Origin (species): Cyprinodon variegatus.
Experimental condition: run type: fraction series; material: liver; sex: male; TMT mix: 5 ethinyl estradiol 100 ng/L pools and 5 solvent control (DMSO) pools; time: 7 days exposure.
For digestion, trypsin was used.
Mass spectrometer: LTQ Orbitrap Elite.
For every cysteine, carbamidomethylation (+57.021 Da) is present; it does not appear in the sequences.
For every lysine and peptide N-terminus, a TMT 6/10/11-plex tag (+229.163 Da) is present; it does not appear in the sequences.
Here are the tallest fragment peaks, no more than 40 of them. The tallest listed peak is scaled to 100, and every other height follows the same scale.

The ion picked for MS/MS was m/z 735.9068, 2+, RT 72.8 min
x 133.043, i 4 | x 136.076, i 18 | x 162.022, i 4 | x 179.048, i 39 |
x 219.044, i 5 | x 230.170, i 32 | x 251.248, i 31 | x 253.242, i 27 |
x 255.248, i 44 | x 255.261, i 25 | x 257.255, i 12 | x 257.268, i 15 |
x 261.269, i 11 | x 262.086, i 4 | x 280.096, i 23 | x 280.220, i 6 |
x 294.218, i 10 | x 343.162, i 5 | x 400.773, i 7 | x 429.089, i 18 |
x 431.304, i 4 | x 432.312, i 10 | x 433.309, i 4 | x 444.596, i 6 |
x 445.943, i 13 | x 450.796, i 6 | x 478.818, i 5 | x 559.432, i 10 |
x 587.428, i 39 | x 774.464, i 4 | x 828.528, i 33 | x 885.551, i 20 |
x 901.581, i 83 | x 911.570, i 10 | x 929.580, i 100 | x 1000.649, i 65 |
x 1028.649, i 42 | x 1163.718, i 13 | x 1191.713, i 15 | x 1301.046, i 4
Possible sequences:
1. KPGSTVYTC (prob. 0.99)
Elemental formula: C59[13C]8H109N13[15N]2O19S
Theoretical neutral mass: 1469.7954 Da
Intensity explained: 65%
Bonds covered: 6 of 8
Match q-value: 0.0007
Protein match: Sarcosine dehydrogenase, mitochondrial (A0A3Q2FSY5)
Organism: Cyprinodon variegatus
Precursor neutral mass: 1469.799 Da
Residues the ladder does not order: P2-S4
Explained peaks:
* 133.043 = imm(C(cam))
* 136.076 = imm(Y)
* 179.048 = y1
* 230.170 = cleaved tag
* 262.086 = y2-H2O
* 280.096 = y2
* 343.162 = int PGST
* 559.432 = a1
* 587.428 = b1
* 828.528 = b4
* 901.581 = a5
* 911.570 = b5-H2O
* 929.580 = b5
* 1000.649 = a6
* 1028.649 = b6
* 1163.718 = a7
* 1191.713 = b7